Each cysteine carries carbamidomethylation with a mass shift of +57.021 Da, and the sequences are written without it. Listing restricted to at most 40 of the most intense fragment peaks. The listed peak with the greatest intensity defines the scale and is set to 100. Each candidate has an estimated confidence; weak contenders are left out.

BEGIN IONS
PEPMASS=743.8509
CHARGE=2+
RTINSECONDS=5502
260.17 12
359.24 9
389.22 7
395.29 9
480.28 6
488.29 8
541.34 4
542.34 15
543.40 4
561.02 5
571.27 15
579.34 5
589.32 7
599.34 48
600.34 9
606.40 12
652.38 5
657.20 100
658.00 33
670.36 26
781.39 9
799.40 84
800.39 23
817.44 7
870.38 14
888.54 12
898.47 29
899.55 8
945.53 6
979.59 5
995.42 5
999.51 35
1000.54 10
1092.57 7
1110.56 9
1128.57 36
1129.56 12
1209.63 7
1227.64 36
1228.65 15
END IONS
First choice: VCVETVEAGFM[+15.9949]TK 99%
PTMs: oxidation on M11
Molecular formula: C63H103N15O22S2
Theoretical neutral mass: 1485.6844 Da
Share of listed intensity explained: 74%
Observed mass: 1485.687 Da
Stretches of unproven order: V1-C2, M11-K13
Matched peaks: 395.29 [y3], 542.34 [y4], 599.34 [y5], 670.36 [y6], 799.40 [y7], 898.47 [y8], 999.51 [y9], 1128.57 [y10], 1227.64 [y11], 260.17 [b2], 359.24 [b3], 488.29 [b4], 589.32 [b5], 817.44 [b7], 888.54 [b8], 945.53 [b9], 1092.57 [b10], 652.38 [y6-H2O], 781.39 [y7-H2O], 1110.56 [y10-H2O], 1209.63 [y11-H2O], 571.27 [b5-H2O], 870.38 [b8-H2O], 543.40 [y4 M+1], 600.34 [y5 M+1], 800.39 [y7 M+1], 899.55 [y8 M+1], 1000.54 [y9 M+1], 1129.56 [y10 M+1], 1228.65 [y11 M+1]

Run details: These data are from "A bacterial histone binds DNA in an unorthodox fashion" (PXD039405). Sample details: organism: Bdellovibrio bacteriovorus; material: cells; extract: sucrose gradient top fraction (soluble cytosolic proteins); method: LTQ Orbitrap Velos, CID, 120 min stepped gradient. Digestion was done with trypsin. Spectra were acquired by CID fragmentation. Fragment masses are of low resolution, good to about 0.5 m/z.